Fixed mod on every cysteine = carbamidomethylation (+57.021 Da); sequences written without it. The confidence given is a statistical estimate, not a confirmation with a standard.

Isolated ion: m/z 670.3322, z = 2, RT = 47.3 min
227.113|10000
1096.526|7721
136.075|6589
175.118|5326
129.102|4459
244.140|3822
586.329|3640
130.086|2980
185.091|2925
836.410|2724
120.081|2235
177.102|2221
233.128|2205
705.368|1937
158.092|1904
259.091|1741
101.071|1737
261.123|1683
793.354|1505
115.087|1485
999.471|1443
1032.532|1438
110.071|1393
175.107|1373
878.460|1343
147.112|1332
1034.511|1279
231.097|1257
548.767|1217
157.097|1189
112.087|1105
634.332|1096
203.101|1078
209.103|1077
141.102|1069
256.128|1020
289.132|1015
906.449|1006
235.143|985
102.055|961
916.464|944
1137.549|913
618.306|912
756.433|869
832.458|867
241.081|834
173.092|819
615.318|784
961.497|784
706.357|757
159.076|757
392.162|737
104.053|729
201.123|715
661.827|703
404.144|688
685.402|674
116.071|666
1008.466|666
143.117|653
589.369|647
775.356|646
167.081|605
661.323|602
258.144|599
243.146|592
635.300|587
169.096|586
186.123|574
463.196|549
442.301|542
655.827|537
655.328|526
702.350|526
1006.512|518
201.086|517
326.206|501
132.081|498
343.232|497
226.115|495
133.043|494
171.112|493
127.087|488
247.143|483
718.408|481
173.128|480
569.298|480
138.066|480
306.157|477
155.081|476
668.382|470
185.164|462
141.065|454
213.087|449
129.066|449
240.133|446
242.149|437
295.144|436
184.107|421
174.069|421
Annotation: 175.12 y1 +R, 306.16 y2 +M, 634.33 y5 +SLQ, 705.37 y6 +A, 836.41 y7 +M, 999.47 y8 +Y, 1096.53 y9 +P, 548.77 y9(2+), 244.14 b2 +SR, 635.30 b5 +PYM, 906.45 b8 +ASL, 1034.51 b9 +Q, 158.09 y1-NH3, 289.13 y2-NH3, 618.31 y10-NH3(2+), 227.11 b2-NH3, 775.36 b7-H2O, 1006.51 a9, 661.32 prec-H2O(2+), 141.07 internal AS-H2O, 159.08 internal AS, 173.13 internal SL-CO, 201.12 internal SL, 233.13 internal PY-CO, 242.15 internal LQ, 261.12 internal PY, 392.16 internal PYM, 101.07 immonium Q, 104.05 immonium M, 112.09 immonium R-NH3, 136.08 immonium Y, 661.83 prec-H2O(2+) iso1
Best match: SRPYMASLQMR
Conf.: confident
Chemical formula: C56H94N18O16S2
Calculated monoisotopic mass: 1338.6537 Da
Error: -2.8 ppm
Bonds covered: 8 of 10
Source protein: Myeloblastin (PRTN3, P24158)
Protein positions: 38-48
Protein's organism: Homo sapiens
Neutral mass: 1338.650 Da
Residues whose order the peaks leave open: S1-R2, S7-L8

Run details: Species in the dataset: Mycobacterium tuberculosis and Homo sapiens. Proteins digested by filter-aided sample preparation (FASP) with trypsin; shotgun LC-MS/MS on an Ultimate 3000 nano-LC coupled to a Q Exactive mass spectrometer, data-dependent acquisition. Sample details: extract: FASP tryptic digest. Digestion of the proteins employed trypsin. Instrument and fragmentation method: Q Exactive, HCD.